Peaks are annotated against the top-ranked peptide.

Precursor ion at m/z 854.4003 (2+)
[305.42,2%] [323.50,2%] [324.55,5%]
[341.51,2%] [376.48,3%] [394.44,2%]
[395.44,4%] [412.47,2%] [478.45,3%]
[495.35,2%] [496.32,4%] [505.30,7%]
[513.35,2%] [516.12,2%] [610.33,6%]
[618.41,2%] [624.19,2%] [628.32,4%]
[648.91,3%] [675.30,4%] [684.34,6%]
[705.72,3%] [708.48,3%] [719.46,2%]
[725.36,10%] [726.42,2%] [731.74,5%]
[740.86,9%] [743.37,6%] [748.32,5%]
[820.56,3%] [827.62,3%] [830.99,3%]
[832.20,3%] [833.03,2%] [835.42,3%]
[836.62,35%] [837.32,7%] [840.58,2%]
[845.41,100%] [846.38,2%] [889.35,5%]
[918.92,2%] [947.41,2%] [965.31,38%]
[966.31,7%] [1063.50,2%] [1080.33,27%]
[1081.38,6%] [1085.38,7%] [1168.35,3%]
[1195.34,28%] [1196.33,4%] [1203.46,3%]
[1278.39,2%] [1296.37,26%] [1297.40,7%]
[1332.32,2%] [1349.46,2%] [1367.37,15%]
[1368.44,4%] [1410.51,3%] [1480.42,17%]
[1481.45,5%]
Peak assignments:
y5+	505.30
y9+	965.31
y10+ +D	1080.33
y11+ +D	1195.34
y12+ +T	1296.37
y13+ +A	1367.37
y13++	684.34
y14+ +L	1480.42
y14++	740.86
b5+	513.35
b6+ +D	628.32
b7+ +D	743.37
b11+	1203.46
b12+ +E	1332.32
y12-H2O+	1278.39
y13-H2O+	1349.46
b5-NH3+	496.32
b6-H2O+	610.33
b7-H2O+	725.36
parent-H2O++	845.41
b7-H2O+ M+1	726.42
y9+ M+1	966.31
y10+ M+1	1081.38
y11+ M+1	1196.33
y12+ M+1	1297.40
y13+ M+1	1368.44
y14+ M+1	1481.45
Rank 1: QVLATDDPC[Methylthio]TLEAGTK, confident
Calculated mass: 1706.7855 Da
Precursor mass error: +0.3 ppm
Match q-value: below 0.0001
Protein match: Uncharacterized protein (BEMITA_LOCUS2662, A0A9P0A321)

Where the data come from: The sample was taken from Bemisia tabaci. The sample: material: whole adult insects; medium: cotton seedlings. Proteolysis was carried out with trypsin. Recorded on LTQ Orbitrap Velos. Fragment m/z values are accurate only to about 0.5.